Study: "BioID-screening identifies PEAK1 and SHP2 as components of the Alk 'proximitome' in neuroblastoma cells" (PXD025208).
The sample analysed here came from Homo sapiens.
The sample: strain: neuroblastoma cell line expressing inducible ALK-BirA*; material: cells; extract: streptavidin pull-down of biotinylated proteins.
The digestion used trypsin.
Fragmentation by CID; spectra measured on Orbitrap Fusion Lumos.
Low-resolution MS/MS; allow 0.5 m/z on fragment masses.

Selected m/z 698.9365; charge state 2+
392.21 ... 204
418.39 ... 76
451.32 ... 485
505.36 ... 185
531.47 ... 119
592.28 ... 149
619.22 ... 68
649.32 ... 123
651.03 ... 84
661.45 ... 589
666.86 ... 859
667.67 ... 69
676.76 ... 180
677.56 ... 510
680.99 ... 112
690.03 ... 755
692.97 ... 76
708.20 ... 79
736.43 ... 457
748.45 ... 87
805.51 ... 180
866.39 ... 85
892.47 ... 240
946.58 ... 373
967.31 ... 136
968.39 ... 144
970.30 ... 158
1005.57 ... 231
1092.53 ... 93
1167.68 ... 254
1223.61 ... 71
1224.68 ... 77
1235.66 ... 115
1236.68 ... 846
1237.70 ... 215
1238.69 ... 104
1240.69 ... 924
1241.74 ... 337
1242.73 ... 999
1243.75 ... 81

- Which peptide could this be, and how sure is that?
  1) (tmtpro)-SLSGSPLK(tmtpro) [99%]

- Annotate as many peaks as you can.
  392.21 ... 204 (b1)
418.39 ... 76 (?)
451.32 ... 485 (y1)
505.36 ... 185 (b2)
531.47 ... 119 (?)
592.28 ... 149 (b3)
619.22 ... 68 (?)
649.32 ... 123 (b4)
651.03 ... 84 (?)
661.45 ... 589 (y3)
666.86 ... 859 (?)
667.67 ... 69 (?)
676.76 ... 180 (?)
677.56 ... 510 (?)
680.99 ... 112 (?)
690.03 ... 755 (prec-H2O^2+)
692.97 ... 76 (?)
708.20 ... 79 (?)
736.43 ... 457 (b5)
748.45 ... 87 (y4)
805.51 ... 180 (y5)
866.39 ... 85 (?)
892.47 ... 240 (y6)
946.58 ... 373 (b7)
967.31 ... 136 (?)
968.39 ... 144 (?)
970.30 ... 158 (?)
1005.57 ... 231 (y7)
1092.53 ... 93 (?)
1167.68 ... 254 (?)
1223.61 ... 71 (?)
1224.68 ... 77 (?)
1235.66 ... 115 (?)
1236.68 ... 846 (?)
1237.70 ... 215 (?)
1238.69 ... 104 (?)
1240.69 ... 924 (?)
1241.74 ... 337 (?)
1242.73 ... 999 (?)
1243.75 ... 81 (?)

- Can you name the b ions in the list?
  b1, b2, b3, b4, b5 and b7.

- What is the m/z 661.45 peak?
  That's y3 at m/z 661.45, in other words the last 3 residues (PLK), charge 1+.

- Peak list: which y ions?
  y1, y3, y4, y5, y6 and y7.